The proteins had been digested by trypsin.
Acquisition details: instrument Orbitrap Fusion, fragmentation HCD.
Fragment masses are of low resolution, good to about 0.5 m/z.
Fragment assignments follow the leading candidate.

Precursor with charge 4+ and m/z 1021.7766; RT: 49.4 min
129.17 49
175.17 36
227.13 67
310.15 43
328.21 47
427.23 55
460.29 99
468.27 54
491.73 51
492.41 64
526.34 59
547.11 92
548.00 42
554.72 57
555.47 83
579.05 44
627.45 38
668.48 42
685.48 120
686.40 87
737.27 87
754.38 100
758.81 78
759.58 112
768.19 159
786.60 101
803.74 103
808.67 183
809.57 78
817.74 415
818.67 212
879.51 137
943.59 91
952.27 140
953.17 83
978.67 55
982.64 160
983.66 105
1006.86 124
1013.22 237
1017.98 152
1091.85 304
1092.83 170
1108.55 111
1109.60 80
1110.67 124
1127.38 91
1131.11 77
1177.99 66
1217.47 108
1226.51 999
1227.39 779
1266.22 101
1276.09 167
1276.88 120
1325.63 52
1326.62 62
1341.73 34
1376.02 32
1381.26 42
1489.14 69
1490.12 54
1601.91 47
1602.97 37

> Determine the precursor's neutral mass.
4083.077 Da, obtained as 4 × (m/z − 1.00728).

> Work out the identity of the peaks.
y1 +R: 175.17
y4 +PTS: 460.29
y6 +PK: 685.48
y7 +T: 786.60
y9 +PV: 982.64
y10 +Q: 1110.67
y12 +TD: 1326.62
y15 +STS: 1601.91
y18++ +LQI: 978.67
y20++ +PE: 1091.85
y21++ +A: 1127.38
y22++ +T: 1177.99
y23++ +P: 1226.51
y24++ +V: 1276.09
y26++ +TV: 1376.02
y28++ +PE: 1489.14
b8: 879.51
b10 +KT: 1108.55
b14++: 768.19
b18++: 952.27
y6-NH3: 668.48
b2-NH3: 227.13
b3-NH3: 328.21
b15-H2O++: 808.67
b15++ or y23+++: 817.74
y9 13C: 983.66
b10 13C: 1109.60
y15 13C: 1602.97

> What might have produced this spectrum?
SRTNM(+15.99)SSVKTPETVVPTAPELQISTSTDQPVTPKPTSR (almost certain, 99%)

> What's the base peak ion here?
mz=1226.51; ion=y23++; description=the last 23 residues (PTAPELQISTSTDQPVTPKPTSR), charge 2+

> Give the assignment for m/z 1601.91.
m/z 1601.91 represents y15, namely the last 15 residues (STSTDQPVTPKPTSR), charge 1+.

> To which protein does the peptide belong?
Mediator of DNA damage checkpoint protein 1 (MDC1, Q14676), residues 1312 to 1349.